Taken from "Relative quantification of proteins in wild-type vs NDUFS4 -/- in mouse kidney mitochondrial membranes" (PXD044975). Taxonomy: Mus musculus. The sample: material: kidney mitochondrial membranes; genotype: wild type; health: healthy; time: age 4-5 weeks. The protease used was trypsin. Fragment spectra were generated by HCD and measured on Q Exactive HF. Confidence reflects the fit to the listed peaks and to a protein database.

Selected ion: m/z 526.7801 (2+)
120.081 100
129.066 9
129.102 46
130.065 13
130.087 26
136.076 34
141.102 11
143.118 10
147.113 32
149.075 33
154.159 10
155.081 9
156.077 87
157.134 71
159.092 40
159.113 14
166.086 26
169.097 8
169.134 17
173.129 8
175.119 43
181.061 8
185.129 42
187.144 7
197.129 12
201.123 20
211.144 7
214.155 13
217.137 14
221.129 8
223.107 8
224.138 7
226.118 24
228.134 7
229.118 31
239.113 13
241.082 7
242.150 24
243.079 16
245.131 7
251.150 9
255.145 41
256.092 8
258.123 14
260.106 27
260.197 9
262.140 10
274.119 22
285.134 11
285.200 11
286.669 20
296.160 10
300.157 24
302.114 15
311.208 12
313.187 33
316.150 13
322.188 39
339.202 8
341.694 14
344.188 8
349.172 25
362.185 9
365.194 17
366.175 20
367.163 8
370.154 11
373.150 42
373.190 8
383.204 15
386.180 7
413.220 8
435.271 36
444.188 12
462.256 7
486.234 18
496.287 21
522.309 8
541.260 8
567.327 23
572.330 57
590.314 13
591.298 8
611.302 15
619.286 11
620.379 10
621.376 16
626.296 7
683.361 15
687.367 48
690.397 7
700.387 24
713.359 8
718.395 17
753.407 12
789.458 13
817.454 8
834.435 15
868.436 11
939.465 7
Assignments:
y(1) +H	156.077
y(2) +V	255.145
y(3) +Q	383.204
y(4) +I	496.287
y(5) +A	567.327
y(6) +W	753.407
y(7) +D	868.436
y(8) +A	939.465
b(2) +IA	185.129
b(3) +D	300.157
b(4) +W	486.234
y(3)-H2O	365.194
y(3)-NH3	366.175
a(2)	157.134
internal AIQ	313.187
internal ADW	373.150
internal ADWA	444.188
immonium W	159.092
Hits:
  IADWAIQVH (secure, 99%)
PTMs: none
Elemental formula: C49H73N13O13
Calculated mass: 1051.5451 Da
Backbone bonds with an ion: 8 of 8
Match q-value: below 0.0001
From protein: Acyl-CoA dehydrogenase family member 11 (Acad11, Q80XL6)
Location: 720-728
Precursor neutral mass: 1051.546 Da